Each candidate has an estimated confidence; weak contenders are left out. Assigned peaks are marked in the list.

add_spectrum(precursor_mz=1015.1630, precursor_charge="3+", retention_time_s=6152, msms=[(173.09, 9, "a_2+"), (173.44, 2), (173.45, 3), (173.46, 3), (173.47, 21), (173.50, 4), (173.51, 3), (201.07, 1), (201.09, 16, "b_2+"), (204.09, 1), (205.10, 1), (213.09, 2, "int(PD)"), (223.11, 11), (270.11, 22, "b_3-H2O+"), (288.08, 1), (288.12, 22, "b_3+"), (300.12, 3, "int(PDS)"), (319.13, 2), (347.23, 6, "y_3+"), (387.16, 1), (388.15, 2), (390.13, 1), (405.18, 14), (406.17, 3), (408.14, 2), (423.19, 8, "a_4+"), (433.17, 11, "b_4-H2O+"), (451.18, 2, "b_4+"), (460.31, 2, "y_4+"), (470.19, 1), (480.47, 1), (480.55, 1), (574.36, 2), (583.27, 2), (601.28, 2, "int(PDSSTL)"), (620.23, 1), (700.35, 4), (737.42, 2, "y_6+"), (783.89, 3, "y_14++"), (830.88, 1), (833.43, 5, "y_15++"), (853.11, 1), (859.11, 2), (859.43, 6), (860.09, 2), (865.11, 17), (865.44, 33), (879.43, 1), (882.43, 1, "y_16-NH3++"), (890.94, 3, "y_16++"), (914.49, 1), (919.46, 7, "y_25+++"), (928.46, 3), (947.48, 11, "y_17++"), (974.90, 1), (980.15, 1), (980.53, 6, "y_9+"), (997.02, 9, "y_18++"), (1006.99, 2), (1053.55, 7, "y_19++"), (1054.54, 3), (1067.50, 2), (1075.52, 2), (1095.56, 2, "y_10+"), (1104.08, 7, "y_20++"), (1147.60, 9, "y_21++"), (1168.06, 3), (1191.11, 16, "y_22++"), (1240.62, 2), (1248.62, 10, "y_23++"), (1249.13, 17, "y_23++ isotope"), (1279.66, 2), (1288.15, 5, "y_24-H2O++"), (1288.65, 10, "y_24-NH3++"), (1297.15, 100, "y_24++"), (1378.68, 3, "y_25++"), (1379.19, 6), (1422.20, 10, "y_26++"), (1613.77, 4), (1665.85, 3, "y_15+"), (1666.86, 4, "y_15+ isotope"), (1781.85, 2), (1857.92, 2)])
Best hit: AESYPDSSTLVIDVAERDDSGVYNISLK, firm, 99%
Mods: none
Formula: C131H207N33O50
Error: +0.1 ppm
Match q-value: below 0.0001
Order taken from the database: A1-E2, A15-D18, S20-V22, Y23-N24, S26-K28

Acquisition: The sample derives from Sus scrofa. Sample details: material: vocal fold; treatment: native (not decellularized). The proteins underwent trypsin digestion. Acquisition was done on Orbitrap Fusion.